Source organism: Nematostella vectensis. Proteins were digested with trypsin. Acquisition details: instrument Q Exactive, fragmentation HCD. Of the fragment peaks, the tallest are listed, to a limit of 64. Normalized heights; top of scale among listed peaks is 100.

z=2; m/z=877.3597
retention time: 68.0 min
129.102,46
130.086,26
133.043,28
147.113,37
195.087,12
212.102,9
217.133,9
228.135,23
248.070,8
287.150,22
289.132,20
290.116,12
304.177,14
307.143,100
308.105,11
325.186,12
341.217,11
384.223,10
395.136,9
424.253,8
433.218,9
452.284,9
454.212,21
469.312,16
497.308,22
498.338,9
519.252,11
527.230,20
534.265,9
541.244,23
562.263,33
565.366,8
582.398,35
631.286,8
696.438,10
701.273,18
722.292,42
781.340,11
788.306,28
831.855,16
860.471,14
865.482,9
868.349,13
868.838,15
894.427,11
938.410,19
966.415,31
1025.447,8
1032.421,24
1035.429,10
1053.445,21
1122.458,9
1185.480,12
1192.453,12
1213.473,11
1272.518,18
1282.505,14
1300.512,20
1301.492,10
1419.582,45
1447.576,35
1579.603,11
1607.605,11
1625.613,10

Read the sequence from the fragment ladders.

For precursor m/z 877.3597 and charge 2+: neutral mass 1752.705 Da.

Reading the y ions from the C-terminus, with water plus a proton (19.018) as the start:
y1 147.113: +128.095 = K
y2 307.143: +160.030 = C(+57.02)
y3 454.212: +147.069 = F
y4 541.244: +87.032 = S
y5 701.273: +160.029 = C(+57.02)
y6 788.306: +87.033 = S
y8 1032.421: +244.115 = a gap that fits F + P, or L/I + M (order open)
y9 1192.453: +160.032 = C(+57.02)
Delta mass, final y ion to intact peptide (MH+): 561.26 = residues not identified by this step

The b ions, taken from the N-terminus, build up from a proton (1.007):
b2 304.177: +303.170 = a gap that fits F + R (order open)
b3 433.218: +129.041 = E
b4 562.263: +129.045 = E
b5 722.292: +160.029 = C(+57.02)
b7 966.415: +244.123 = a gap that fits F + P, or L/I + M (order open)
b8 1053.445: +87.030 = S
b9 1213.473: +160.028 = C(+57.02)
b10 1300.512: +87.039 = S
b11 1447.576: +147.064 = F
b12 1607.605: +160.029 = C(+57.02)
End of the b ladder to MH+ - H2O: 128.10 = K

Combined: [gap 303.170]EEC[+57.0215][gap 244.123]SC[+57.0215]SFC[+57.0215]K. These steps give only the mass of each gap.

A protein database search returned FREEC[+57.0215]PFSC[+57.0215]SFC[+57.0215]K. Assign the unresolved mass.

303.170 Da is FR, whose residues add up to 303.170.
244.123 Da is PF, whose residues add up to 244.121.
Peptide mass: 1752.706 Da (calculated).

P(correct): 99%
Peaks accounted for: 129.10 y(1)-H2O; 130.09 y(1)-NH3; 133.04 imm C(cam); 147.11 y(1); 248.07 internal SC[+57.0215]; 287.15 b(2)-NH3; 289.13 y(2)-H2O; 290.12 y(2)-NH3; 304.18 b(2); 307.14 y(2); 308.11 internal FC[+57.0215]; 395.14 internal FSC[+57.0215]; 433.22 b(3); 454.21 y(3); 527.23 b(8)^2; 534.27 a(4); 541.24 y(4); 562.26 b(4); 701.27 y(5); 722.29 b(5); 788.31 y(6); 868.35 prec-H2O^2; 868.84 prec-NH3^2; 966.42 b(7); 1025.45 a(8); 1032.42 y(8); 1035.43 b(8)-H2O; 1053.45 b(8); 1185.48 a(9); 1192.45 y(9); 1213.47 b(9); 1272.52 a(10); 1282.51 b(10)-H2O; 1300.51 b(10); 1419.58 a(11); 1447.58 b(11); 1579.60 a(12); 1607.61 b(12)